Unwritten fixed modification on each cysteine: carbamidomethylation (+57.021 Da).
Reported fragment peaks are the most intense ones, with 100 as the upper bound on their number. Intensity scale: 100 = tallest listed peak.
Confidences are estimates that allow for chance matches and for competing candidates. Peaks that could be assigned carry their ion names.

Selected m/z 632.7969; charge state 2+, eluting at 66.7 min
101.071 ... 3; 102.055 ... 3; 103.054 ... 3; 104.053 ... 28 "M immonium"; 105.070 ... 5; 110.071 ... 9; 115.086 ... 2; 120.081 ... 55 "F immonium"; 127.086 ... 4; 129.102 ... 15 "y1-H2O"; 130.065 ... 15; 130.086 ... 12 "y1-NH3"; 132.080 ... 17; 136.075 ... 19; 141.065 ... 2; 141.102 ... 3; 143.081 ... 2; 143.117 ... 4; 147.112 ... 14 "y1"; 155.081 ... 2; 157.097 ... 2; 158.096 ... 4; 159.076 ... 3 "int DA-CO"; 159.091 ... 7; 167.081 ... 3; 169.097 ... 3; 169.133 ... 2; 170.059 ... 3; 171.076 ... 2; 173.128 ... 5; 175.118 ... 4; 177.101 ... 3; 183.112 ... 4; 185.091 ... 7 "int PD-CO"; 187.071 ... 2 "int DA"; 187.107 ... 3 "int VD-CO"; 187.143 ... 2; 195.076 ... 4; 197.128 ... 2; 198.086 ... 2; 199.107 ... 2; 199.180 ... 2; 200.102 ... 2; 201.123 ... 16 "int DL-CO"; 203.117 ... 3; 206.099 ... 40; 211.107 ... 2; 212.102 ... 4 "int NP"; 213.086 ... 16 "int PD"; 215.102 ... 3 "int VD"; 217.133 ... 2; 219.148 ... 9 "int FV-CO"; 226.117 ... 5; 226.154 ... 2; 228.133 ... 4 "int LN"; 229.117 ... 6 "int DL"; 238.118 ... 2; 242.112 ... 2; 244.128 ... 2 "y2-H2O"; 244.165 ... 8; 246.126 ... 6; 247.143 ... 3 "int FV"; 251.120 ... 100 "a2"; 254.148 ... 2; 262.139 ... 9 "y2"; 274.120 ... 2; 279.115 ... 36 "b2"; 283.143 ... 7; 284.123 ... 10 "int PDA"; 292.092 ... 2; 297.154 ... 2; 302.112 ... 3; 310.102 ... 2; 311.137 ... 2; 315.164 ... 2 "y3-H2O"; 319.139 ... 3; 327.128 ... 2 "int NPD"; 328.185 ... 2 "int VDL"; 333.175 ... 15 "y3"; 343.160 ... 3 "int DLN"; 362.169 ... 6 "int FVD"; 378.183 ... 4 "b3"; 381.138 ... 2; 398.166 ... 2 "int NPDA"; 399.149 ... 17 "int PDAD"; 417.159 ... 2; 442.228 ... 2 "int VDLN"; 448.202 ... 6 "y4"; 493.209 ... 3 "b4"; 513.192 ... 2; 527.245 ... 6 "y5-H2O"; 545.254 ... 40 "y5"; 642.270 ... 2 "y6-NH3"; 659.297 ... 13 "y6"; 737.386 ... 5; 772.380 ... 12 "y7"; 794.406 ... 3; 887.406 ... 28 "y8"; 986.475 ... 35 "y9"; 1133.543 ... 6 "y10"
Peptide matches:
- MFVDLNPDADK: 0.99
Mods: none
Elemental formula: C55H85N13O19S
Monoisotopic mass: 1263.5805 Da
Mass error: -1.0 ppm
Share of listed intensity explained: 68%
Cleavages seen: 10 of 10
Source protein: Guanine nucleotide-binding protein subunit alpha (bma-egl-30, A0A0J9Y4U4)
Location: 315-325
Organism: Brugia malayi
Neutral mass: 1263.579 Da
Residues whose order the peaks leave open: none

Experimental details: Source species: Brugia malayi. The sample: material: microfilariae; time: microfilariae; treatment: PNGase F deglycosylation in 18O water; extract: total tryptic peptides (no enrichment). The protease used was trypsin. The instrument in this experiment was Q Exactive; ions were fragmented by HCD.